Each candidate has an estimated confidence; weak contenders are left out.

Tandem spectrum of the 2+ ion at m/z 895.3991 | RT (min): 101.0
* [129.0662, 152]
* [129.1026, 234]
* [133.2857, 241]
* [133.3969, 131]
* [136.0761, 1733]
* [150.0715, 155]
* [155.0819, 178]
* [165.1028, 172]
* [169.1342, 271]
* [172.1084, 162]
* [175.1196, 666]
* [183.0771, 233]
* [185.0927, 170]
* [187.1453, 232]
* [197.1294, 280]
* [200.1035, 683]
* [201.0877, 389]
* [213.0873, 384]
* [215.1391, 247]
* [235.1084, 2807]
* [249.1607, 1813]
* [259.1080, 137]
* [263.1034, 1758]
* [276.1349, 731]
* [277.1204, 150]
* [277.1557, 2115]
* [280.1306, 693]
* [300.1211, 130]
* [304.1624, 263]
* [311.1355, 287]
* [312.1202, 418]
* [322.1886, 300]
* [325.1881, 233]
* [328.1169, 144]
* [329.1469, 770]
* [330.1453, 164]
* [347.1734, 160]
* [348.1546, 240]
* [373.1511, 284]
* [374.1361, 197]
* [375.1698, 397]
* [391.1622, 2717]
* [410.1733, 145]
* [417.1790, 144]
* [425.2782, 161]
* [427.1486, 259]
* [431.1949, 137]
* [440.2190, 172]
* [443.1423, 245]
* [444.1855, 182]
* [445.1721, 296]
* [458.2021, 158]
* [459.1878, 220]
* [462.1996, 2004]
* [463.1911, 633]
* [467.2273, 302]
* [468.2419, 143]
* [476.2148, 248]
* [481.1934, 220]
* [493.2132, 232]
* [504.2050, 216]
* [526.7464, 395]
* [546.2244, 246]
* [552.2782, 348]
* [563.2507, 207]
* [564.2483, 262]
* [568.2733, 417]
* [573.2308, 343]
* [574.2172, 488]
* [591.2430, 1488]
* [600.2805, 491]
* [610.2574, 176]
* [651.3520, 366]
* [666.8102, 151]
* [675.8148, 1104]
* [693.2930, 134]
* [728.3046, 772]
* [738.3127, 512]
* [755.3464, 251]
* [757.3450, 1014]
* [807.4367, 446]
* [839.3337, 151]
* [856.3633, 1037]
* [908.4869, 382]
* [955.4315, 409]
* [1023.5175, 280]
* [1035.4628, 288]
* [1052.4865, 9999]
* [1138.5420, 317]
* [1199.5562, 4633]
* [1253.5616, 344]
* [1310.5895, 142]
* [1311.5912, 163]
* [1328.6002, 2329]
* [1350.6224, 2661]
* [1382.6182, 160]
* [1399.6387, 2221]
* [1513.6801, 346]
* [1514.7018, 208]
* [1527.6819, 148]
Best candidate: DFQAEFPVQC[+57.0215]TYER
Probability: 0.99
Lower-ranked matches: none found
Mods: carbamidomethylation on C10
Elemental formula: C79H112N20O26S
Calculated monoisotopic mass: 1788.7777 Da
Precursor mass error: +3.3 ppm
Bond coverage: 12 of 13
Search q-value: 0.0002
Protein match: ZP domain-containing protein (NEMVEDRAFT_v1g204835, A7S0C8)
Residues: 152-165
Organism: Nematostella vectensis
Observed mass: 1788.784 Da
Order taken from the database: D1-F2
Fragment annotation:
y1: 175.1196
y2: 304.1624
y3: 467.2273
y4: 568.2733
y5: 728.3046
y6: 856.3633
y7: 955.4315
y8: 1052.4865
y8++: 526.7464
y9: 1199.5562
y9++: 600.2805
y10: 1328.6002
y11: 1399.6387
y12: 1527.6819
b2: 263.1034
b3: 391.1622
b4: 462.1996
b5: 591.2430
b6: 738.3127
y6-NH3: 839.3337
y8-NH3: 1035.4628
y10-H2O: 1310.5895
y11-NH3: 1382.6182
y12-H2O++: 755.3464
b3-H2O: 373.1511
b3-NH3: 374.1361
b4-H2O: 444.1855
b4-NH3: 445.1721
b5-H2O: 573.2308
b5-NH3: 574.2172
a2: 235.1084
a5: 563.2507
int PV-CO: 169.1342
int QA-CO: 172.1084
int AE-H2O: 183.0771
int PV: 197.1294
int QA: 200.1035
int AE: 201.0877
int EF-H2O: 259.1080
int FQ: 276.1349
int EF: 277.1204
int QAE-H2O: 311.1355
int PVQ: 325.1881
int QAE: 329.1469
int AEF-H2O: 330.1453
int FQA: 347.1734
int AEF: 348.1546
int FQAE: 476.2148
Imm-Y: 136.0761
y10-H2O M+1: 1311.5912

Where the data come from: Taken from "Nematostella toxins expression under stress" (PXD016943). Sample from Nematostella vectensis. Sample details: material: whole polyps (3 females pooled); strain: North Carolina population; treatment: control (20 °C, normal conditions). Cleaved with trypsin. The peptide ions were fragmented by HCD; the mass spectrometer was Q Exactive.